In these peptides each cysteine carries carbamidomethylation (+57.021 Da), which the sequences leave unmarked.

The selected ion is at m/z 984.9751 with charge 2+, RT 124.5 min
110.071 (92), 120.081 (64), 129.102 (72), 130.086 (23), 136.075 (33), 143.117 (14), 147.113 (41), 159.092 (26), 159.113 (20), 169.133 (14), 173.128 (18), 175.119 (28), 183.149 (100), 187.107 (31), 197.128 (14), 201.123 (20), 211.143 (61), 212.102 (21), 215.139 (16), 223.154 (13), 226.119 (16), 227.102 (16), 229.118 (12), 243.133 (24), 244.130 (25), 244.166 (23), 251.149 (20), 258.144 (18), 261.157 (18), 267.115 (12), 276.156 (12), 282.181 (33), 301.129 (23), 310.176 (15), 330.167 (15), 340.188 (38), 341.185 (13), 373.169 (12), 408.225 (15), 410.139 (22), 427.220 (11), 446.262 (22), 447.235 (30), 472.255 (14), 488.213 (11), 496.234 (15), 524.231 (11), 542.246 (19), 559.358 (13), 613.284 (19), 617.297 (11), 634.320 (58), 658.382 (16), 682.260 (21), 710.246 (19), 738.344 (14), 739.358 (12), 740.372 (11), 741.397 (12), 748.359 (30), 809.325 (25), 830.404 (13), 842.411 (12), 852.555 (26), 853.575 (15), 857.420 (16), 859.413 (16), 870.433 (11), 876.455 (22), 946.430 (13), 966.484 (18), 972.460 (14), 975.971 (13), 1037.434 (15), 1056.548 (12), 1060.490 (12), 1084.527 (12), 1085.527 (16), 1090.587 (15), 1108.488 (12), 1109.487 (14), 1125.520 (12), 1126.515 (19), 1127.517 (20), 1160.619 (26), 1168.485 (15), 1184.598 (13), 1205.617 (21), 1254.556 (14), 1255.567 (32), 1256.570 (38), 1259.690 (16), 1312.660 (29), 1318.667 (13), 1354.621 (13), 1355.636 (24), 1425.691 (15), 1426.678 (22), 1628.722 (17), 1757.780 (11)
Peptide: MYDYHVLDMIELGIEK (confident, 99%)
Modified residues: none
Molecular formula: C89H137N19O27S2
Monoisotopic mass: 1967.9373 Da
Precursor error: -0.8 ppm
Share of listed intensity explained: 21%
Cleavages seen: 8 of 15
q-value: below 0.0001
Protein: Ribosome production factor 2 homolog (Rpf2, Q9JJ80)
Species: Mus musculus
Order not shown by the fragments: M1-D3, Y4-H5, L7-D8, I10-L12, G13-I14
Ion assignments: 110.071 (imm. H), 129.102 (y1-H2O), 130.086 (y1-NH3), 136.075 (imm. Y), 147.113 (y1), 258.144 (y2-H2O), 267.115 (a2), 276.156 (y2), 410.139 (b3), 446.262 (y4), 809.325 (b6), 975.971 (precursor-H2O 2+), 1037.434 (b8), 1160.619 (y10), 1168.485 (b9), 1259.690 (y11)

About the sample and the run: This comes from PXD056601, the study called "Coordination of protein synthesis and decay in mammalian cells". The origin of the sample is Mus musculus. Peptides were generated by digestion with trypsin. Acquisition: HCD on Orbitrap Exploris 480.